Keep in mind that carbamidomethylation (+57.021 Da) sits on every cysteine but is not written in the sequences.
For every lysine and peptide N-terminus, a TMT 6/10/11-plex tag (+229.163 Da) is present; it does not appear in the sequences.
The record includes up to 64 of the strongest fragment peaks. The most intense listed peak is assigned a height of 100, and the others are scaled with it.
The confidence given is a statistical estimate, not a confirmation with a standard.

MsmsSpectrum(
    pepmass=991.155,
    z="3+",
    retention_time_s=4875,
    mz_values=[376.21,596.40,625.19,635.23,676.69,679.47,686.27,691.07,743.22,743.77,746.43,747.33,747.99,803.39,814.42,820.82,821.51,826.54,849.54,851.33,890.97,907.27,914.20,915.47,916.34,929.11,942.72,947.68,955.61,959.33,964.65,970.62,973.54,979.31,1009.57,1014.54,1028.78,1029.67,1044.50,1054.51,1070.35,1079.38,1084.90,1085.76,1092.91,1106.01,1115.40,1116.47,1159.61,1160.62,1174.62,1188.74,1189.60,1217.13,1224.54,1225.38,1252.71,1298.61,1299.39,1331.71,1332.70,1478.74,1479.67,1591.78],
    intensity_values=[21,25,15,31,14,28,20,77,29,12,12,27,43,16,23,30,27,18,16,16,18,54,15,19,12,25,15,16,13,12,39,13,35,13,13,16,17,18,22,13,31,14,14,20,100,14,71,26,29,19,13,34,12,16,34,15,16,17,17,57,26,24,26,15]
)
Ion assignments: 376.21 is y1 | 596.40 is y3 | 743.22 is y4 | 814.42 is y5 | 915.47 is y6 | 1044.50 is y7 | 1159.61 is y8 | 1331.71 is y10 | 1478.74 is y11 | 1591.78 is y12 | 929.11 is y14^2 | 625.19 is b3 | 851.33 is b5 | 1014.54 is b6 | 1252.71 is b8 | 691.07 is b9^2 | 747.33 is b10^2 | 820.82 is b11^2 | 849.54 is b12^2 | 907.27 is b13^2 | 964.65 is b14^2 | 1079.38 is b16^2 | 1188.74 is b18^2 | 1217.13 is b19^2 | 1298.61 is b20^2 | 970.62 is y15-H2O^2 | 955.61 is b14-H2O^2 | 1106.01 is b17-H2O^2 | 1115.40 is b17^2 or b7 | 916.34 is y6 isotope | 1160.62 is y8 isotope | 1332.70 is y10 isotope | 1479.67 is y11 isotope
Leading candidate: TFFPEYTHQLFGDDETAFGYK
Estimated probability: 99%
Modifications: only the fixed ones | Elemental formula: C135[13C]8H197N27[15N]2O40 | Calculated mass: 2970.4482 Da | Intensity explained: 56% | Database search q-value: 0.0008 | Protein match: Histone acetyltransferase type B catalytic subunit (Hat1, Q8BY71) | Precursor neutral mass: 2970.443 Da | Residues the ladder does not order: T1-F3, P4-E5

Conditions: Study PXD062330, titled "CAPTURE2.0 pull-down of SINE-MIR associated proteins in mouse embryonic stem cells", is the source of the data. The sample was prepared from Mus musculus. Sample details: strain: embryonic stem cells; material: cells; extract: CAPTURE2.0 biotin pull-down (biotinylated dCas9 with MIR-targeting sgRNAs). Proteins were subjected to digestion with trypsin. Instrument and fragmentation method: Orbitrap Eclipse, CID. Low-resolution MS/MS; allow 0.5 m/z on fragment masses.